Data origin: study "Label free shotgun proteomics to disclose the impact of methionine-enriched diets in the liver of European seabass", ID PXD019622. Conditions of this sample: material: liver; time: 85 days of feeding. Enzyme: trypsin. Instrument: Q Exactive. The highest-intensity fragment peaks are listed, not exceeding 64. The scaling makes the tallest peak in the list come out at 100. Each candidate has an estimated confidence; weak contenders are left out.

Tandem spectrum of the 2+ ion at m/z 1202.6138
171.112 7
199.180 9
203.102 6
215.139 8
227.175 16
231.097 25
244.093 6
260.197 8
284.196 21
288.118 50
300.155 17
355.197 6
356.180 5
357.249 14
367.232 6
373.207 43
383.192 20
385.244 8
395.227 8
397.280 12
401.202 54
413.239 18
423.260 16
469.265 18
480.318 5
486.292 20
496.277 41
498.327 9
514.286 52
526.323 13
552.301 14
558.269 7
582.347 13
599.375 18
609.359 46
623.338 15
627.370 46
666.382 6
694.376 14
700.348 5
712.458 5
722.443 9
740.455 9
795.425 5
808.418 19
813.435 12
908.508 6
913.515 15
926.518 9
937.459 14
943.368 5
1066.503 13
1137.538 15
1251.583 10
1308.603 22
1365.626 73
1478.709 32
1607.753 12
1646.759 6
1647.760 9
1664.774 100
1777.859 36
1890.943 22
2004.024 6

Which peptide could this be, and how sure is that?
TEGIILIGEIGGNAEENAAEYLK [high]

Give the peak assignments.
int GI = 171.112 | int II-CO = 199.180 | a2 = 203.102 | int II = 227.175 | b2 = 231.097 | int EN = 244.093 | y2 = 260.197 | int GII = 284.196 | b3 = 288.118 | int EGI = 300.155 | a4 = 373.207 | b4-H2O = 383.192 | int GIIL = 397.280 | b4 = 401.202 | int EGII = 413.239 | y3 = 423.260 | a5 = 486.292 | b5-H2O = 496.277 | b5 = 514.286 | y4 = 552.301 | a6 = 599.375 | b6-H2O = 609.359 | y5 = 623.338 | b6 = 627.370 | y6 = 694.376 | a7 = 712.458 | b7-H2O = 722.443 | b7 = 740.455 | y7 = 808.418 | b9-H2O = 908.508 | b9 = 926.518 | y8 = 937.459 | y9 = 1066.503 | y10 = 1137.538 | y11 = 1251.583 | y12 = 1308.603 | y13 = 1365.626 | y14 = 1478.709 | y15 = 1607.753 | y16-H2O = 1646.759 | y16-NH3 = 1647.760 | y16 = 1664.774 | y17 = 1777.859 | y18 = 1890.943 | y19 = 2004.024

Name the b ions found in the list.
b2, b3, b4, b5, b6, b7 and b9.

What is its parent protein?
Succinate--CoA ligase [ADP/GDP-forming] subunit alpha, mitochondrial (SUCLG1, A0A8C4IX68), residues 234 to 256.